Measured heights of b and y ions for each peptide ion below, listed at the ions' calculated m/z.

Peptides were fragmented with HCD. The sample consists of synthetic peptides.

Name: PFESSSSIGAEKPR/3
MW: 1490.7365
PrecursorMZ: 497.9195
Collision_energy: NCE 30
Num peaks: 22
175.1190 15 y1+
245.1284 14 b2+
272.1717 12 y2+
300.6768 3 y5++
329.1876 20 y6++
374.1711 9 b3+
385.7296 5 y7++
400.2667 13 y3+
472.7616 6 y9++
516.2776 10 y10++
529.3093 17 y4+
559.7936 15 y11++
600.3464 14 y5+
624.3149 29 y12++
635.2672 4 b6+
657.3679 100 y6+
697.8492 27 y13++
770.4519 12 y7+
857.4839 13 y8+
944.5160 7 y9+
1031.5480 5 y10+
1118.5801 8 y11+

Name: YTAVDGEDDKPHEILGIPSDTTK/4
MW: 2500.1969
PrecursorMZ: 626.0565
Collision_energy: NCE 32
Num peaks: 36
147.1128 5 y1+
248.1605 5 y2+
265.1183 21 b2+
324.6636 51 y6++
336.1554 6 b3+
349.2082 9 y3+
435.2238 4 b4+
464.2351 5 y4+
486.5442 3 b13+++
524.2388 1 b14+++
550.2507 3 b5+
551.2672 15 y5+
607.2722 1 b6+
648.3199 100 y6+
651.3251 2 y18+++
664.7913 2 b12++
689.6674 3 y19+++
722.6902 4 y20+++
729.3126 14 b13++
746.3693 7 y21+++
761.4039 4 y7+
768.4250 3 y14++
780.0518 3 y22+++
785.8546 4 b14++
818.4254 23 y8+
825.9385 2 y15++
842.3967 2 b15++
870.9074 9 b16++
883.4520 3 y16++
931.5095 11 y9+
976.4840 6 y18++
1033.9974 13 y19++
1044.5935 3 y10+
1083.5317 2 y20++
1173.6361 1 y11+
1407.7478 2 y13+

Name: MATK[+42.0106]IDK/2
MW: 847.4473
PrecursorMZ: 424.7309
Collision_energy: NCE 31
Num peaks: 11
147.1128 17 y1+
203.0849 24 b2+
262.1397 27 y2+
273.1683 3 y4++
304.1326 3 b3+
323.6921 3 y5++
359.2107 1 y6++
375.2238 38 y3+
545.3293 25 y4+
646.3770 84 y5+
717.4141 100 y6+

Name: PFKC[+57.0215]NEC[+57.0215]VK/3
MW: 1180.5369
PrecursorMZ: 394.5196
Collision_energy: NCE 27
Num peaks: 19
147.1128 24 y1+
245.1284 5 b2+
246.1812 7 y2+
267.1307 3 b4++
324.1521 2 b5++
373.2234 3 b3+
388.6734 5 b6++
405.1677 2 y6++
406.2119 23 y3+
468.6888 9 b7++
469.2151 43 y7++
533.2541 10 b4+
535.2545 17 y4+
542.7493 100 y8++
647.2970 1 b5+
649.2974 13 y5+
776.3396 1 b6+
809.3281 56 y6+
936.3702 3 b7+

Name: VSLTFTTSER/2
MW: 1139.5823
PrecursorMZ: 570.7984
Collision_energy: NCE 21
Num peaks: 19
175.1190 4 y1+
187.1077 48 b2+
300.1918 13 b3+
304.1616 4 y2+
370.6823 3 y6++
391.1936 15 y3+
401.2395 45 b4+
421.2061 5 y7++
477.7482 65 y8++
492.2412 28 y4+
521.2642 13 y9++
548.3079 13 b5+
593.2889 86 y5+
649.3555 3 b6+
740.3574 98 y6+
750.4033 1 b7+
841.4050 100 y7+
954.4891 45 y8+
1041.5211 26 y9+

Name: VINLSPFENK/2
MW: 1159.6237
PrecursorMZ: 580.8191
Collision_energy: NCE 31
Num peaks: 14
147.1128 4 y1+
213.1598 50 b2+
261.1557 21 y2+
317.6634 2 y5++
327.2027 55 b3+
390.1983 12 y3+
440.2867 5 b4+
527.3188 3 b5+
537.2667 8 y4+
634.3195 100 y5+
721.3515 78 y6+
834.4356 28 y7+
948.4785 100 y8+
1061.5626 8 y9+

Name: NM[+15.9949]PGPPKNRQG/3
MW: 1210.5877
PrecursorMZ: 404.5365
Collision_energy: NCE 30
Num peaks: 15
204.0979 2 y2+
262.0856 21 b2+
301.6721 2 y5++
350.1985 12 y6++
360.1990 3 y3+
398.7249 80 y7++
416.1598 4 b4+
427.2356 43 y8++
474.2419 27 y4+
475.7620 100 y9++
549.2797 2 y10++
602.3369 9 y5+
699.3896 35 y6+
796.4424 9 y7+
853.4639 12 y8+

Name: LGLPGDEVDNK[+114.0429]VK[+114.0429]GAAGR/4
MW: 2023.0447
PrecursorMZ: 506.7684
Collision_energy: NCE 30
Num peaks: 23
171.1128 22 b2+
175.1190 7 y1+
232.1404 9 y2+
284.1969 11 b3+
303.1775 17 y3+
337.1906 29 y6++
374.2146 12 y4+
386.7249 13 y7++
431.2361 83 y5+
507.7938 18 y8++
553.2980 8 b6+
564.8152 18 y9++
580.9590 100 y15+++
618.6536 5 y16+++
622.3287 30 y10++
637.6608 4 y17+++
671.8629 13 y11++
673.3740 57 y6+
682.3406 14 b7+
772.4424 22 y7+
793.8977 7 y13++
822.4084 17 y14++
870.9348 14 y15++

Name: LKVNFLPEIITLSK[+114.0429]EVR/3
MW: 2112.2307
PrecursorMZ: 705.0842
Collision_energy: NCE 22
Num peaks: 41
175.1190 23 y1+
242.1863 26 b2+
274.1874 23 y2+
323.1876 2 y4++
341.2547 7 b3+
366.7036 6 y5++
403.2299 14 y3+
406.7551 2 b7++
423.2456 13 y6++
455.2976 4 b4+
471.2764 6 b8++
473.7694 33 y7++
527.8184 24 b9++
530.3115 23 y8++
584.3604 19 b10++
586.8535 7 y9++
602.3661 16 b5+
634.8843 33 b11++
645.3679 29 y4+
691.4263 10 b12++
699.9012 28 y11++
715.4501 30 b6+
732.3999 100 y5+
734.9423 9 b13++
756.4432 10 y12++
829.9774 5 y13++
845.4839 41 y6+
856.0113 9 b14++
886.9989 13 y14++
920.5326 18 b15++
936.5331 43 y15++
941.5455 22 b8+
946.5316 71 y7+
970.0668 26 b16++
1054.6295 40 b9+
1059.6157 17 y8+
1167.7136 18 b10+
1172.6997 2 y9+
1268.7612 6 b11+
1381.8453 2 b12+
1398.7950 6 y11+

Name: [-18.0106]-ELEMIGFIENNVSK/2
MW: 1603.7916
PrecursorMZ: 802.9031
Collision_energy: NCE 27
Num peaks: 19
147.1128 3 y1+
225.1234 4 b2+
234.1448 9 y2+
333.2133 1 y3+
354.1660 53 b3+
447.2562 3 y4+
485.2065 47 b4+
560.8035 3 y10++
561.2991 8 y5+
598.2905 17 b5+
626.3237 2 y11++
655.3120 23 b6+
690.3417 21 y6+
803.4258 53 y7+
915.4645 1 b8+
950.4942 13 y8+
1007.5156 100 y9+
1120.5997 16 y10+
1371.6613 2 b12+

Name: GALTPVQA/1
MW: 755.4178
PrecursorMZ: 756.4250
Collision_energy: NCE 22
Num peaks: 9
218.1135 6 y2+
242.1499 1 b3+
343.1976 8 b4+
414.2347 100 y4+
440.2504 2 b5+
515.2824 11 y5+
539.3188 15 b6+
628.3665 4 y6+
667.3774 19 b7+

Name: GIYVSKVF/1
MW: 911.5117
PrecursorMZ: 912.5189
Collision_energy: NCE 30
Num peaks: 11
171.1128 6 b2+
265.1547 4 y2+
334.1761 100 b3+
393.2496 15 y3+
433.2445 27 b4+
480.2816 16 y4+
520.2766 20 b5+
579.3501 5 y5+
648.3715 9 b6+
742.4134 2 y6+
747.4399 53 b7+